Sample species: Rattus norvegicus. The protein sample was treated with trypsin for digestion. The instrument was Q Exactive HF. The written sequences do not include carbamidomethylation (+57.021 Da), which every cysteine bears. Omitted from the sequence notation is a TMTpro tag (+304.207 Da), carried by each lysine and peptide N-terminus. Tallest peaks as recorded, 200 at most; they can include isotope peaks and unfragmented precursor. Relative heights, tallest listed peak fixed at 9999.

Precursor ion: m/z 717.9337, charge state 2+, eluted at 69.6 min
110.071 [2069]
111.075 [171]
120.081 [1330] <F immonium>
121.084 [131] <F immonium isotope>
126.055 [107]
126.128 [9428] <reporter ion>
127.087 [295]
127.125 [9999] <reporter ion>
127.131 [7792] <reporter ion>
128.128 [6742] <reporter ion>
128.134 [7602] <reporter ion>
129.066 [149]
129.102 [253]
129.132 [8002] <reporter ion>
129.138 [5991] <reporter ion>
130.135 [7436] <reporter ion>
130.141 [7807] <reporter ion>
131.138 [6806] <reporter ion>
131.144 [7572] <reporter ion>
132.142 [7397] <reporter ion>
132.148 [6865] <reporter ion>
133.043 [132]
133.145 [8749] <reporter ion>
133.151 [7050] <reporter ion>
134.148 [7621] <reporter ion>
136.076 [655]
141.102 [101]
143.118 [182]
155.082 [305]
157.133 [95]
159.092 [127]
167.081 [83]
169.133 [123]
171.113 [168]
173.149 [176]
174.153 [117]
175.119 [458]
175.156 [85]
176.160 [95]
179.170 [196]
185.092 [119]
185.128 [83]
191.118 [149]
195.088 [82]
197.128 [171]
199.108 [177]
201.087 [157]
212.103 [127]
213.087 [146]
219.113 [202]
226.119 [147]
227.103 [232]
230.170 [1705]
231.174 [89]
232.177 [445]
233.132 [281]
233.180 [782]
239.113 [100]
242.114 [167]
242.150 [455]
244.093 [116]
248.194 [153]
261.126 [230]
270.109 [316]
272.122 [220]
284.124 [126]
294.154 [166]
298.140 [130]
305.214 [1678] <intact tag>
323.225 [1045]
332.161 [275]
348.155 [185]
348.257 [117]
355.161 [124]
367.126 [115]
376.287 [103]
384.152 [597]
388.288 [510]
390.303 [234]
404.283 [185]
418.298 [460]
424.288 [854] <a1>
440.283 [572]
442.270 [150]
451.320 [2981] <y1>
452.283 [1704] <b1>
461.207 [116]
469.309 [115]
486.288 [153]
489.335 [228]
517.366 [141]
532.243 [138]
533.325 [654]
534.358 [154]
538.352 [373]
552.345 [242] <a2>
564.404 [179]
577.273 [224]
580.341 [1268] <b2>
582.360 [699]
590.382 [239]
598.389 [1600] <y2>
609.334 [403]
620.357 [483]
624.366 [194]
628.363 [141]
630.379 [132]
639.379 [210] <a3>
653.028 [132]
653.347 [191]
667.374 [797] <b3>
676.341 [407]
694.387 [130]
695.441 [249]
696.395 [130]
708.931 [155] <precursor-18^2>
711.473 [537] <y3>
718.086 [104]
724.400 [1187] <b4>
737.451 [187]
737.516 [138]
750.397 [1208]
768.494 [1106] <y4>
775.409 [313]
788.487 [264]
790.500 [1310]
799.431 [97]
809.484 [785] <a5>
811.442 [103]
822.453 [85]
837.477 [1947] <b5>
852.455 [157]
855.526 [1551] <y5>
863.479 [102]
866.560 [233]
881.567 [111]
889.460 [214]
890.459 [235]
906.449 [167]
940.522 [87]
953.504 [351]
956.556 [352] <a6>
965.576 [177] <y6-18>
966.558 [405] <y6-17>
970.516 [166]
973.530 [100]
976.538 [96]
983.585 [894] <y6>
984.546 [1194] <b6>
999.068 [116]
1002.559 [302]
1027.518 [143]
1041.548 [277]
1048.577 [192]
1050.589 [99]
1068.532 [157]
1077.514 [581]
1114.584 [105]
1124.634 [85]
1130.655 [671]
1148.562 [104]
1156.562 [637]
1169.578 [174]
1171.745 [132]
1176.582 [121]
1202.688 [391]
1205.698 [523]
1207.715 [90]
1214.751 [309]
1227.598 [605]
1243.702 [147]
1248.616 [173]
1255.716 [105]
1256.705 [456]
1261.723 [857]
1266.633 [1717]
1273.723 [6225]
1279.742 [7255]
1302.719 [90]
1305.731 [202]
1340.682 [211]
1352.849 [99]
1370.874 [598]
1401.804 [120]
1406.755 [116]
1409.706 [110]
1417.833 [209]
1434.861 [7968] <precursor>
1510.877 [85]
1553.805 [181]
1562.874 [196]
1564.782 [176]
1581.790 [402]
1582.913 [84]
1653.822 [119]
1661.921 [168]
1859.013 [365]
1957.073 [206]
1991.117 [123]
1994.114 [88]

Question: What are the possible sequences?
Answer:
- FQSGLFK (almost certain, 99%)

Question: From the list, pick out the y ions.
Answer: y1, y2, y3, y4, y5 and y6.

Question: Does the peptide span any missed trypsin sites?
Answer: None were missed.